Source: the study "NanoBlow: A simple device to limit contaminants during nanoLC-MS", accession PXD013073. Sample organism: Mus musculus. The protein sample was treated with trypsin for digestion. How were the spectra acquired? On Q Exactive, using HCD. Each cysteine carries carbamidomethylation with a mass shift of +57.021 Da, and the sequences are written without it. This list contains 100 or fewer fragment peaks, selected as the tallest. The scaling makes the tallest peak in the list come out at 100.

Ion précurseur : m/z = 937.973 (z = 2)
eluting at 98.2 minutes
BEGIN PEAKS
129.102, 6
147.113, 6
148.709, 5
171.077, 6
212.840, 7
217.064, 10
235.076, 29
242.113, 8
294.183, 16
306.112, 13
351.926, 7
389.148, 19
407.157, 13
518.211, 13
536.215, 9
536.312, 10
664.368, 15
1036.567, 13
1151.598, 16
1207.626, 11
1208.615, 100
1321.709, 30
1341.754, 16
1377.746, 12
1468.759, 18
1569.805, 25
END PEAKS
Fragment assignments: y1+ +K (147.113); y2+ +F (294.183); y4+ +EL (536.312); y5+ +Q (664.368); y9+ (1036.567); y10+ +N(deam) (1151.598); y11+ +G (1208.615); y12+ +I (1321.709); y13+ +F (1468.759); y14+ +T (1569.805); b2+ +M(ox)S (235.076); b3+ +A (306.112); b4+ +T (407.157); y1-H2O+ (129.102); b2-CH4SO+ (171.077); b2-H2O+ (217.064); b3-CH4SO+ (242.113); b4-H2O+ (389.148); b5-H2O+ (536.215)
Candidates, best first:
  M(ox)SATFIGN(deam)STAIQELFK, confident, 98%
PTMs: oxidation on M1 and deamidation on N8 | Calculated mass: 1873.9132 Da | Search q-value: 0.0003 | Order not fixed by the main ion series: M1-S2, S9-I12, E14-L15